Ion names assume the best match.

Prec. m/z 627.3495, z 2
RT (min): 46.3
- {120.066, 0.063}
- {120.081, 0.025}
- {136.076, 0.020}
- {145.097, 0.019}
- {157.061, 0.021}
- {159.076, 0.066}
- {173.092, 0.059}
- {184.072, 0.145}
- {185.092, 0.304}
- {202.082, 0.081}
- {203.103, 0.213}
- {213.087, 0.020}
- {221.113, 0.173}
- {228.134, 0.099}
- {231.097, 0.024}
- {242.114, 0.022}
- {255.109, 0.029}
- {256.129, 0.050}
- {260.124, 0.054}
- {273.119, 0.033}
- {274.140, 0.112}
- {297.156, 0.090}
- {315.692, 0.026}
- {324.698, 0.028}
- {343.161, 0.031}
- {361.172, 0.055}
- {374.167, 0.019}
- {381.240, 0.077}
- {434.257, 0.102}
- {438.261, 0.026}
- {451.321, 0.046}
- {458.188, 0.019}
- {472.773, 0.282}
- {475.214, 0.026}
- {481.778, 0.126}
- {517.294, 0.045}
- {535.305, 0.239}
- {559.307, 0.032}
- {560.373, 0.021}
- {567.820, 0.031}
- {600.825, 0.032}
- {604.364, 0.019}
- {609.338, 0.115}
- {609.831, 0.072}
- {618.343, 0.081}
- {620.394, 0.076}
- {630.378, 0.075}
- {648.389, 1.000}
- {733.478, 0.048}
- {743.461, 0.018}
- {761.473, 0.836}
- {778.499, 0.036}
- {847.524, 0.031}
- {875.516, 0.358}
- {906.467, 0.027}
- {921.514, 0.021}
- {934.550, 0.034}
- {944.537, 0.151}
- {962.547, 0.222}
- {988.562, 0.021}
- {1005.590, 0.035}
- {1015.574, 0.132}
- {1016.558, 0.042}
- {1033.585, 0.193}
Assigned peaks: 120.066 = y1; 221.113 = y2; 434.257 = b1; 535.305 = b2; 648.389 = b3; 761.473 = b4; 875.516 = b5; 962.547 = b6; 1033.585 = b7; 203.103 = y2-18; 274.140 = y3-18; 361.172 = y4-18; 475.214 = y5-18; 517.294 = b2-18; 630.378 = b3-18; 743.461 = b4-18; 944.537 = b6-18; 1015.574 = b7-18; 1016.558 = b7-17; 620.394 = a3; 733.478 = a4; 847.524 = a5; 934.550 = a6; 1005.590 = a7; 618.343 = p-18^2; 145.097 = int(AT-28); 159.076 = int(SA); 173.092 = int(AT); 184.072 = int(NS-18); 202.082 = int(NS); 228.134 = int(LN); 242.114 = int(SAT-18); 255.109 = int(NSA-18); 260.124 = int(SAT); 273.119 = int(NSA); 374.167 = int(NSAT)
ID: (+304.21)-ETLLNSATT
Confidence in the match: almost certain
Modified residues: a TMTpro tag on the N-terminus
Chemical formula: C47[13C]7H93N11[15N]2O20
Explained intensity: 75%
Bond coverage: 8 of 8
Taxon: Mus musculus
Observed mass: 1252.684 Da

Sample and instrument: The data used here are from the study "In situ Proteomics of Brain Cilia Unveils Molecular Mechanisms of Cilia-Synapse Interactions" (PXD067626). The biological source of the sample is Mus musculus. Protein cleavage by trypsin. The spectra were recorded with HCD fragmentation.